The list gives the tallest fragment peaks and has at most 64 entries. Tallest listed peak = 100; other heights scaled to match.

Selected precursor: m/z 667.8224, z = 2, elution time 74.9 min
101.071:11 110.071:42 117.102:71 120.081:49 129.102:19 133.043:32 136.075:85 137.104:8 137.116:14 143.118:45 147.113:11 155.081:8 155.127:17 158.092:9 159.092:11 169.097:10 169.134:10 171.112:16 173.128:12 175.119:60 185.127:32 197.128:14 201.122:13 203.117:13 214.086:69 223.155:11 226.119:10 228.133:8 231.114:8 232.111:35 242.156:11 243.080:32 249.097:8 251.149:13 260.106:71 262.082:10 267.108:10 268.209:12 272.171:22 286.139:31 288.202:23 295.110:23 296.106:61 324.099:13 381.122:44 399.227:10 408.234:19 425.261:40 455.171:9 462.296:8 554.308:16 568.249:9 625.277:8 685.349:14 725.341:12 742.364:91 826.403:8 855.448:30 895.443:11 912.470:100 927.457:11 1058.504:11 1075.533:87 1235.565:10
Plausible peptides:
  VC[Carbamidomethyl]YGLGMEHLR, probability 0.99
Chemical formula: C57H91N17O16S2; Calculated monoisotopic mass: 1333.6271 Da; Mass error: +2.3 ppm; Explained intensity: 63%; Backbone bonds with an ion: 10 of 10; Protein: Receptor tyrosine-protein kinase erbB-2 (ERBB2, P04626); Protein's organism: Homo sapiens; Neutral mass: 1333.630 Da
Annotation: immonium H (110.071), immonium C(cam) (133.043), immonium Y (136.075), GL-CO internal (143.118), y1-NH3 (158.092), GL internal (171.112), y1 (175.119), HL-CO internal (223.155), GLG internal (228.133), a2 (232.111), EH-H2O internal (249.097), HL internal (251.149), b2 (260.106), EH internal (267.108), y2 (288.202), C[Carbamidomethyl]Y-CO internal (296.106), C[Carbamidomethyl]Y internal (324.099), C[Carbamidomethyl]YG internal (381.122), y3-NH3 (408.234), y3 (425.261), GMEH internal (455.171), y4 (554.308), y5 (685.349), y6-NH3 (725.341), y6 (742.364), y7 (855.448), y8-NH3 (895.443), y8 (912.470), y9-NH3 (1058.504), y9 (1075.533), y10 (1235.565)

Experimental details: The sample was prepared from Homo sapiens. Sample details: material: breast tumour tissue (FFPE) spiked with super-SILAC mix. Protein digestion was performed with trypsin. Which fragmentation method? HCD.